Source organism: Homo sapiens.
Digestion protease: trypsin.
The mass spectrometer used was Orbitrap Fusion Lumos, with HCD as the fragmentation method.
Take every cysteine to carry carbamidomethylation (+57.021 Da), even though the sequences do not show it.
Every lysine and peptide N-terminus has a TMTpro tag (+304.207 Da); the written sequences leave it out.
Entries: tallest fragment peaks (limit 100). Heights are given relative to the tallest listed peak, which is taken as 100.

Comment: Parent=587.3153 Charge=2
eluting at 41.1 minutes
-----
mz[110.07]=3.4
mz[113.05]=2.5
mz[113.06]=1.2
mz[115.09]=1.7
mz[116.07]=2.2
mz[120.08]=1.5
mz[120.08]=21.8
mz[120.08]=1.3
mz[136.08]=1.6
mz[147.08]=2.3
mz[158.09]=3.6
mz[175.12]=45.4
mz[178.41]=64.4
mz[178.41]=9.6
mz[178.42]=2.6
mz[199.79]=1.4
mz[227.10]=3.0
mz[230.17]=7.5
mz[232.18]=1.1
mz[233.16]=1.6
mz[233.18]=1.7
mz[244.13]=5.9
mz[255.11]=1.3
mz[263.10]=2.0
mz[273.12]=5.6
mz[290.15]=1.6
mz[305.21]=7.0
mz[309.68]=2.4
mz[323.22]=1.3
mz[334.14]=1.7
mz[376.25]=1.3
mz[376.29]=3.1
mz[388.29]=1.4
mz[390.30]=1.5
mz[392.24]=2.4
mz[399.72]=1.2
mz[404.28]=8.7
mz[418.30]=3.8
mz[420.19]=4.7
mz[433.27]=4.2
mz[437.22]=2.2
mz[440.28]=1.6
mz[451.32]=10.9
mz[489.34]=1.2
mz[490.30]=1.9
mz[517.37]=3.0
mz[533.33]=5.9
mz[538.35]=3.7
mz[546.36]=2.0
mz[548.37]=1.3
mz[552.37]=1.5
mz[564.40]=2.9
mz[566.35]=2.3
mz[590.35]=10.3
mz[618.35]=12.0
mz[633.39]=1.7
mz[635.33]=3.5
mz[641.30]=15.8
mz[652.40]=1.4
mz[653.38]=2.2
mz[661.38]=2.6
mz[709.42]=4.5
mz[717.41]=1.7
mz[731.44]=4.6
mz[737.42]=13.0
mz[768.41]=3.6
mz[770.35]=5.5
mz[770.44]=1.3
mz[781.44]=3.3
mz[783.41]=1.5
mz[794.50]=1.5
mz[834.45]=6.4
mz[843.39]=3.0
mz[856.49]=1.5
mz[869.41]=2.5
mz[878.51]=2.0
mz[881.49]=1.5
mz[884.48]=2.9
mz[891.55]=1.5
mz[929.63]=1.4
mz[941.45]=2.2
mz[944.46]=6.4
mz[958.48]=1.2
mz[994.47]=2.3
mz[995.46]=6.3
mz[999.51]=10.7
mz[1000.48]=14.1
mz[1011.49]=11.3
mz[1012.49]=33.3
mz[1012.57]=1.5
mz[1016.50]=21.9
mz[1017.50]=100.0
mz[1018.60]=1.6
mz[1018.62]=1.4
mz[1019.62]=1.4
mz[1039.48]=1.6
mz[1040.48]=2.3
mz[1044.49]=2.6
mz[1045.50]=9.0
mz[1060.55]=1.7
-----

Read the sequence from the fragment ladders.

The precursor m/z of 587.3153 at charge 2+ translates to a neutral mass of 1172.616 Da.

y series | from C-terminus | start H2O + H+ (19.018):
y1 175.12: +156.10 = R
y2 290.15: +115.03 = D
y3 437.22: +147.07 = F
y5 641.30: +204.08 = a gap (could be F + G, in either order)
y6 770.35: +129.05 = E
Mass difference, last y ion to MH+: 403.27 = V with the terminal +304.21

b series read N-terminus first; origin at a proton (1.007):
b1 404.28: +403.27 = V with the terminal +304.21
b2 533.33: +129.05 = E
b3 590.35: +57.02 = G
b4 737.42: +147.07 = F
b5 884.48: +147.06 = F
b6 999.51: +115.03 = D
Step from the last b ion to MH+ less water: 156.10 = R

Assigned peptide VEGFFDR, theoretical mass 1172.615 Da.

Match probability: 98%
Marked peaks: y(1) at 175.12; y(2) at 290.15; y(3) at 437.22; y(5) at 641.30; y(6) at 770.35; b(1) at 404.28; b(2) at 533.33; b(3) at 590.35; b(4) at 737.42; b(5) at 884.48; b(6) at 999.51; y(1)-NH3 at 158.09; y(2)-NH3 at 273.12; y(3)-NH3 at 420.19; a(1) at 376.29; a(4) at 709.42; a(5) at 856.49; int(EGF) at 334.14; imm. F at 120.08; cleaved tag at 305.21